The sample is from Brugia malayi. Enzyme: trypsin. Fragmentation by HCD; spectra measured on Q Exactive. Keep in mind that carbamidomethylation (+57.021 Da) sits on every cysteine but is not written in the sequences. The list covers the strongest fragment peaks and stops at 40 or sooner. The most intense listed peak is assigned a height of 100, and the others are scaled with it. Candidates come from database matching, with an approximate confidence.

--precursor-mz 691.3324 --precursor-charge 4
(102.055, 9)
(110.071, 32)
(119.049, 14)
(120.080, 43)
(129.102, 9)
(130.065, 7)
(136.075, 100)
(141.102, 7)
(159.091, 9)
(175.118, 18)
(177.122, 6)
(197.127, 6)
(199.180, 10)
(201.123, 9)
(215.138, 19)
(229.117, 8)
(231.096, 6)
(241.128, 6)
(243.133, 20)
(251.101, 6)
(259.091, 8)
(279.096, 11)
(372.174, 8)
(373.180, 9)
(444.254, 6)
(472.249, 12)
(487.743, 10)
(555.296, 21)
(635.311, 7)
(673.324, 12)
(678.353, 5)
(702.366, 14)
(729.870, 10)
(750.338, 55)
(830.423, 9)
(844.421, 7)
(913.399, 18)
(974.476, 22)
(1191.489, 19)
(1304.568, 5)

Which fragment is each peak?
175.12 y1, 555.30 y5, 702.37 y6, 830.42 y8, 974.48 y10, 487.74 y10(2+), 673.32 y13(2+), 729.87 y14(2+), 373.18 b3, 472.25 b4, 635.31 b5, 750.34 b6, 913.40 b7, 1191.49 b9, 1304.57 b10, 241.13 y4-NH3(2+), 444.25 a4, 201.12 DI-CO internal, 215.14 LE-CO internal, 229.12 DI internal, 231.10 EE-CO internal, 243.13 LE internal, 251.10 YD-CO internal, 259.09 EE internal, 279.10 YD internal, 372.17 LEE internal, 102.06 imm. E, 110.07 imm. H, 120.08 imm. F, 136.08 imm. Y

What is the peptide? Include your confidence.
RESVYDYYDILEEIGSGAFGSVHR
Estimated confidence: high

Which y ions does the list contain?
y1, y5, y6, y8, y10, y13 and y14.